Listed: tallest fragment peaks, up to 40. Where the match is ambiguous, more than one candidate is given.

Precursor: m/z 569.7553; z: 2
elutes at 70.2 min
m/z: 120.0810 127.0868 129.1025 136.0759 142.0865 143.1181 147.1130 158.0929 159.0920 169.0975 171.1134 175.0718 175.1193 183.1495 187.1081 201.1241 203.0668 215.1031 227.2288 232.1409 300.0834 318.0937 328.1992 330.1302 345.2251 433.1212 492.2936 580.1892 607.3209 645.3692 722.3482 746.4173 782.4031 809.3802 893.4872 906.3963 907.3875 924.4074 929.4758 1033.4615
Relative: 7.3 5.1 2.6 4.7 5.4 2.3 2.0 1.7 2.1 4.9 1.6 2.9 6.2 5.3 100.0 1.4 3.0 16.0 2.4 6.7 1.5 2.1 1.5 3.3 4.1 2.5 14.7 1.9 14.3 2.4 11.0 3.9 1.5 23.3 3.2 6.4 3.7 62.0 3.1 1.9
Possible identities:
* DVDSDDFLGR, 0.99
Error: +1.9 ppm
Bond coverage: 8 of 9
Measured neutral mass: 1137.496 Da
Assigned peaks:
120.0810,Imm-F
143.1181,LG-CO internal
158.0929,y1-NH3
171.1134,LG internal
175.0718,DS-CO internal
175.1193,y1
187.1081,a2
203.0668,DS internal
215.1031,b2
232.1409,y2
300.0834,DSD-H2O internal
318.0937,DSD internal
328.1992,y3-NH3
330.1302,b3
345.2251,y3
433.1212,DSDD internal
492.2936,y4
607.3209,y5
722.3482,y6
809.3802,y7
906.3963,y8-H2O
907.3875,y8-NH3
924.4074,y8

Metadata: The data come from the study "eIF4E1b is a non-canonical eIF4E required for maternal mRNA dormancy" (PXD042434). The sample under study is from Danio rerio. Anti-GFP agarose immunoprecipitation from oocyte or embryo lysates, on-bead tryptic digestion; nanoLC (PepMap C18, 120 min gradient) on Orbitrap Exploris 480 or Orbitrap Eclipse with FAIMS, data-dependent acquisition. For digestion, trypsin was used. The experiment used HCD for fragmentation.